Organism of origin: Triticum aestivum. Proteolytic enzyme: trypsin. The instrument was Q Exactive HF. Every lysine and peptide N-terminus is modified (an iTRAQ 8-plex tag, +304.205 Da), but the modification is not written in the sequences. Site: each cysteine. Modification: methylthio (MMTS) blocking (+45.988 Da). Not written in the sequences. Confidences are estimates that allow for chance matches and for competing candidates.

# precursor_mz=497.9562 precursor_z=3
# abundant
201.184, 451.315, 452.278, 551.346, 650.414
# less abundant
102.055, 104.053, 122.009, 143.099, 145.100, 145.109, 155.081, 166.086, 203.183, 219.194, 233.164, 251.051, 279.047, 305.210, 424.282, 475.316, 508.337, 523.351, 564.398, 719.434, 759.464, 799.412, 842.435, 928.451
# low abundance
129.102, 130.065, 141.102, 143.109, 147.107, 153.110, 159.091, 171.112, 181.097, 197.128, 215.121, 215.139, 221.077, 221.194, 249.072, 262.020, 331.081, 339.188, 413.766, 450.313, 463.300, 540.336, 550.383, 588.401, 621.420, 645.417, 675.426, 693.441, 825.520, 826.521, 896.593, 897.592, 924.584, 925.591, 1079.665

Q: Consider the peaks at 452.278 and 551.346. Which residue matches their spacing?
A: Delta = 99.068; match: valine (V) (residue mass 99.068).

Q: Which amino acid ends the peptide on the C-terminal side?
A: Lysine, written K.

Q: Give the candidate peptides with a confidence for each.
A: {"FVVCEIK": "very strong, 99%"}

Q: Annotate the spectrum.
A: 451.315 y(1), 452.278 b(1), 551.346 b(2), 650.414 b(3), 564.398 y(2), 523.351 a(2), 102.055 E immonium, 928.451 b(5), 279.047 int CE, 424.282 a(1), 305.210 intact tag, 251.051 int CE-CO, 799.412 b(4), 842.435 y(4), 693.441 y(3), 675.426 y(3)-H2O, 221.077 int VC-CO, 249.072 int VC

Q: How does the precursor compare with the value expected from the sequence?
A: The calculated m/z comes out at 497.9556, for an error of +1.2 ppm.